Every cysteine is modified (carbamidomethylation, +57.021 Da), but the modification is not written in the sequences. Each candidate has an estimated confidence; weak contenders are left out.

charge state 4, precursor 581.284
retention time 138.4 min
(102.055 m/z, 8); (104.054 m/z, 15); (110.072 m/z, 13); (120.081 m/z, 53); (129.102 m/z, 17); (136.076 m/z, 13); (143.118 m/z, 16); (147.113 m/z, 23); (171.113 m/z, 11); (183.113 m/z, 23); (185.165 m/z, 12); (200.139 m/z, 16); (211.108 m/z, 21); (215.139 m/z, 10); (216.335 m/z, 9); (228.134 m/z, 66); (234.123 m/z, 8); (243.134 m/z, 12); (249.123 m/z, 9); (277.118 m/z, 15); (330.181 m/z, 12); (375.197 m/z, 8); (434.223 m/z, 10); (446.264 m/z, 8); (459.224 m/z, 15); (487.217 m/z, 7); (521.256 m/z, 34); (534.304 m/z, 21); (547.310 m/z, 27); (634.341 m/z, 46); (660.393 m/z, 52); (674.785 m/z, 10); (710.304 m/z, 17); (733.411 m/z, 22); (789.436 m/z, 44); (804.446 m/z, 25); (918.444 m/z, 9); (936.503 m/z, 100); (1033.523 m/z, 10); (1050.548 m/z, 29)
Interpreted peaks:
y1: 147.11
y4: 434.22
y5: 521.26
y6: 634.34
y7: 733.41
y8: 804.45
b11++: 674.79
b12++: 710.30
y1-H2O: 129.10
internal-GAV: 228.13
Imm-E: 102.06
Imm-M: 104.05
Imm-H: 110.07
Imm-F: 120.08
Ranked matches:
#1 HKEECLMFESGAVAVLSSAEK (strong, 90%)
Modifications: only the fixed ones
Molecular formula: C99H160N26O34S2
Share of listed intensity explained: 41%
Bond coverage: 8 of 20
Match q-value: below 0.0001
Species: Homo sapiens
Stretches of unproven order: H1-G11, S18-E20

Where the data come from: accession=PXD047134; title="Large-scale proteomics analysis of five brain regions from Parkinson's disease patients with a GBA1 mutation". The origin of the sample is Homo sapiens. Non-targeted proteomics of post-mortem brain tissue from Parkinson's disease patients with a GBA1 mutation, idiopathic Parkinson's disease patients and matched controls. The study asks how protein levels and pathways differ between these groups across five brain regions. Sample conditions: material: brain tissue; clinical group: idiopathic Parkinson's disease. The protease here was trypsin. Recorded with HCD fragmentation (instrument: Q Exactive HF).